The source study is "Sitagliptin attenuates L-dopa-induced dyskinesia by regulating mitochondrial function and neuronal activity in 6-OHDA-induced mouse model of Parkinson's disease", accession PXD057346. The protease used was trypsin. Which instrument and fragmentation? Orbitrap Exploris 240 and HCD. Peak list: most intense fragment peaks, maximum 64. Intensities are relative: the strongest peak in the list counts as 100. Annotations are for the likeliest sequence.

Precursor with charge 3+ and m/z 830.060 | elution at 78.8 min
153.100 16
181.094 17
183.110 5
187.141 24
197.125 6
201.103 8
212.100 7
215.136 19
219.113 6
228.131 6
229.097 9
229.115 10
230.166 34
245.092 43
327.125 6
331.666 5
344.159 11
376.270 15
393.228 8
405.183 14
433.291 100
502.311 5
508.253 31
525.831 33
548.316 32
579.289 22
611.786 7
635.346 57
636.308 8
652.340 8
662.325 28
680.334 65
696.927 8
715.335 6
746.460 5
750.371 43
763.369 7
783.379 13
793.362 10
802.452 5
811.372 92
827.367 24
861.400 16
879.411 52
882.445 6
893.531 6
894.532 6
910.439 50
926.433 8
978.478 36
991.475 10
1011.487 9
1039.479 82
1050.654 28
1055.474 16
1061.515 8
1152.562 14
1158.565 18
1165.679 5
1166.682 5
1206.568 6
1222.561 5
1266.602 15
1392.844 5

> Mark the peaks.
y1+ at 376.270 | y2+ at 433.291 | y3+ at 548.316 | y4+ at 635.346 | y5+ at 750.371 | y6+ at 879.411 | y7+ at 978.478 | y9+ at 1222.561 | y9++ at 611.786 | b1+ at 393.228 | b2+ at 508.253 | b3+ at 579.289 | b4+ at 680.334 | b5+ at 811.372 | b6+ at 910.439 | b7+ at 1039.479 | b8+ at 1152.562 | b9+ at 1266.602 | y6-H2O+ at 861.400 | y8-CH4SO+ at 1061.515 | y9-CH4SO+ at 1158.565 | b4-H2O+ at 662.325 | b5-H2O+ at 793.362 | a4+ at 652.340 | a5+ at 783.379 | a6+ at 882.445 | a7+ at 1011.487 | int NP at 212.100 | int IN at 228.131 | int VE at 229.115 | int PM(ox) at 245.092 | int PM(ox)V at 344.159 | intact tag at 230.166

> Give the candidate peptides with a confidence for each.
(tmt)-YDATMVEINPM(ox)VEDSDGK(tmt)
Reliability: confident